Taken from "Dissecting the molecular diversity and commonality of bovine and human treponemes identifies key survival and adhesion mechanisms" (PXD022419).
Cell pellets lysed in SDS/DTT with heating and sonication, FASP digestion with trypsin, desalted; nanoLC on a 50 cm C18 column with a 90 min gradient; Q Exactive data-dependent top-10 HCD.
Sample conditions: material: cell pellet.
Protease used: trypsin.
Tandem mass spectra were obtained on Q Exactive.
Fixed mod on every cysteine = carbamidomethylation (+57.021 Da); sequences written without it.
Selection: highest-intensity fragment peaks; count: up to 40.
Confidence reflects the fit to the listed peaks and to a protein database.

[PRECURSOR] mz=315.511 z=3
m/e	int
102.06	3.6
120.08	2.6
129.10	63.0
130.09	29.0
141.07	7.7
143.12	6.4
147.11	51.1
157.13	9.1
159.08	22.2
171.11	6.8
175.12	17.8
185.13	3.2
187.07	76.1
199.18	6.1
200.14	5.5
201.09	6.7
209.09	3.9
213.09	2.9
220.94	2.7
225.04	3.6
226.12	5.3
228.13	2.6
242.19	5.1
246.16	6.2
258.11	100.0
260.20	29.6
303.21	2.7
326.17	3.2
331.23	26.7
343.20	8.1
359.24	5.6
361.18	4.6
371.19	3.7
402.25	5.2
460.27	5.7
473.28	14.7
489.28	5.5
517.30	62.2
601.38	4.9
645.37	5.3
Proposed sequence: DALGVADRK
Assignment confidence: 0.98
Alternatives: n/a
PTMs: none; Formula: C39H69N13O14; Share of listed intensity explained: 40%; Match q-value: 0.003; Protein match: Small ribosomal subunit protein uS12 (rpsL, A0AAE6ISP4); Neutral mass: 943.511 Da
Fragment matches: y1-H2O (129.10); y1-NH3 (130.09); y1 (147.11); a2 (159.08); b2 (187.07); GVA internal (228.13); y2 (303.21); y4 (489.28); y6 (645.37)